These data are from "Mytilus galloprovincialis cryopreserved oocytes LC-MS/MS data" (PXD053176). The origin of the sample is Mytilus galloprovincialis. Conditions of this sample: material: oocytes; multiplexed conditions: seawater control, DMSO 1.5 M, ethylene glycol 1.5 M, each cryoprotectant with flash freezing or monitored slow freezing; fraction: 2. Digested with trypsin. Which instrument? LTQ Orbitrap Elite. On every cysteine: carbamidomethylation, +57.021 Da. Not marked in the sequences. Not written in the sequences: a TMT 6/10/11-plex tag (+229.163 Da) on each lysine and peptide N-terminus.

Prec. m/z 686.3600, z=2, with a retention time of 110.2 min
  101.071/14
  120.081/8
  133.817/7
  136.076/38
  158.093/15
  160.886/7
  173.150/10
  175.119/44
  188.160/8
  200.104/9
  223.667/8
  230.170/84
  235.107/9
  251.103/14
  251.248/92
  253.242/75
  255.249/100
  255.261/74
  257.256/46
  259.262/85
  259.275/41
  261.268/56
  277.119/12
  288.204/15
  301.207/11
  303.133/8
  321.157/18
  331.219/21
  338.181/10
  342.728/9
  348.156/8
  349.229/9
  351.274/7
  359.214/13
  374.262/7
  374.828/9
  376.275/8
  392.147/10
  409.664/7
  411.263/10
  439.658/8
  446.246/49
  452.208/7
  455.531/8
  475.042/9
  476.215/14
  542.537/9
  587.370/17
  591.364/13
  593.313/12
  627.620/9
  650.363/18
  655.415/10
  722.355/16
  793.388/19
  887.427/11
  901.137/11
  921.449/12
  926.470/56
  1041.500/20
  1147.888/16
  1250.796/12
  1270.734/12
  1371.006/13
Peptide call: TN(deam)FEAQIYR (confidence 99%)
Molecular formula: C59[13C]4H95N14[15N]O19
Precursor error: +1.5 ppm
Matched intensity: 34%
Backbone bonds with an ion: 8 of 8
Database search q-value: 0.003
Protein match: VWFD domain-containing protein (MGAL_10B075027, A0A8B6DL53)
Position in protein: 584-592
Species: Mytilus galloprovincialis
Observed mass: 1370.705 Da
Order not fixed by the main ion series: none
What each peak is: 101.071 is imm. Q, 120.081 is imm. F, 136.076 is imm. Y, 158.093 is y1-NH3, 175.119 is y1, 230.170 is cleaved tag, 321.157 is y2-NH3, 331.219 is b1, 338.181 is y2, 348.156 is internal-FEA, 392.147 is internal-N(deam)FE, 446.246 is b2, 476.215 is internal-FEAQ, 593.313 is b3, 650.363 is y5, 722.355 is b4, 793.388 is b5, 921.449 is b6, 926.470 is y7, 1041.500 is y8